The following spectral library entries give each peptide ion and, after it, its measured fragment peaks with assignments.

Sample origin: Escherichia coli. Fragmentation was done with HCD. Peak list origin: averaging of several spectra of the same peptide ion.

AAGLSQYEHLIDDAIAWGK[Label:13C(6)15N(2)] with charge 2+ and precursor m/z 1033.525
90.095 94
101.071 24 immonium Q
102.055 14 immonium E
110.071 50 immonium H
115.087 17 a(2)
120.081 56
129.066 12
129.102 40
130.065 28
132.081 21
136.075 58 immonium Y
137.103 29
137.116 84 y(1)-H2O
141.102 12
143.081 24 b(2)
143.118 24
155.081 15
155.127 35 y(1)
157.133 15
159.077 13
159.091 100 immonium W
169.097 14
169.133 17
171.112 18
175.118 23
183.112 12
183.149 21
187.071 10
187.086 11
194.137 17 y(2)-H2O
197.128 22
200.102 45 b(3)
201.123 22
211.144 24
212.102 11
212.148 85 y(2)
213.086 14
215.138 14
216.097 19
226.118 16
227.102 10
229.118 13
242.149 11 internal-AGL
244.092 11
251.102 23
251.149 14
272.171 20
279.097 15
284.123 12
285.191 20 a(4)
300.154 11 internal-DAI
302.098 10 internal-DDA
313.186 14 b(4)
336.118 15
357.158 29
398.227 52 y(3)
430.171 11 internal-YEH
469.264 33 y(4)
665.324 10
723.410 14
929.445 12 a(9)
957.438 23 b(9)
1070.524 17 b(10)
1110.577 10
Certainty: secure, 99%

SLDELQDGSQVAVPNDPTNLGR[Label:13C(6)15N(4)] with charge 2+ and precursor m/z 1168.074
90.095 4
101.071 5 immonium Q
110.071 5
110.390 2
120.081 4
129.102 4
136.075 4
137.116 4
167.103 2
169.097 2
169.133 2 internal-VP-CO
173.128 9 a(2)
175.118 4
183.149 2
185.127 7 y(1)
197.128 3 internal-VP
198.087 2
200.139 2
201.123 7 b(2)
211.143 2
215.138 2 internal-EL-CO
217.081 3 internal-DE-CO
225.123 3 y(2)-NH3
226.118 2
229.118 2 internal-LD
242.148 10 y(2)
243.133 2 internal-EL
244.092 3 internal-QD
245.076 14 internal-DE
258.108 2
282.180 2
298.139 3 b(3)-H2O
312.154 3
313.150 3 internal-PTN
316.149 10 b(3)
340.149 2
353.181 2
355.232 4 y(3)
357.176 3 internal-LQD
370.135 3
398.239 2 internal-QVAV
417.197 2 a(4)
426.233 2 internal-PTNL
427.181 6 b(4)-H2O
428.285 3
445.191 8 b(4)
469.275 2 y(4)
530.282 2 a(5)
540.268 2 b(5)-H2O
558.280 3 b(5)
598.244 2
623.348 3
649.357 6 y(6)-H2O
666.373 5
667.374 100 y(6)
667.419 2
752.355 2
782.402 2 y(7)
975.477 3 y(9)-H2O
992.495 3
993.496 55 y(9)
1092.564 6 y(10)
1163.602 10 y(11)
1262.670 3 y(12)
Certainty: secure, 99%

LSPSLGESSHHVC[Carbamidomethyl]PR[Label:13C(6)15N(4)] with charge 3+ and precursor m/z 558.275
90.095 38
101.071 8
102.055 17 immonium E
110.072 100 immonium H
120.081 13
125.107 7
129.102 74
130.086 14
136.076 26
137.116 62
143.118 8 internal-LG-CO
147.113 14
155.118 8
155.127 7
157.097 49
159.077 7 internal-GE-CO
166.061 7
167.081 33
167.092 15
171.113 7 internal-LG
173.128 73 a(2)
175.119 15
185.127 29 y(1)
185.165 14
187.071 12 internal-GE
195.077 7
195.087 9
200.139 7
201.123 28 b(2)
209.140 8 internal-HV-CO
213.159 8
225.098 7 internal-SH
235.119 12
237.134 7 internal-HV
239.113 10
254.113 7
258.145 7 internal-SLG
264.156 12
274.187 14
275.125 6 internal-HH
280.165 8 b(3)-H2O
282.180 26 y(2)
339.672 22 y(5)++
371.206 6
408.202 21 y(6)++
442.210 51 y(3)
451.719 8 y(7)++
482.272 9
495.234 15 y(8)++
541.279 70 y(4)
588.266 42 y(10)++
635.253 7
644.807 26 y(11)++
663.389 7
678.338 96 y(5)
688.323 34 y(12)++
706.375 9
728.355 10
815.396 27 y(6)
892.437 44
902.428 26 y(7)
989.460 27 y(8)
1118.502 7 y(9)
1175.523 28 y(10)
Certainty: secure, 99%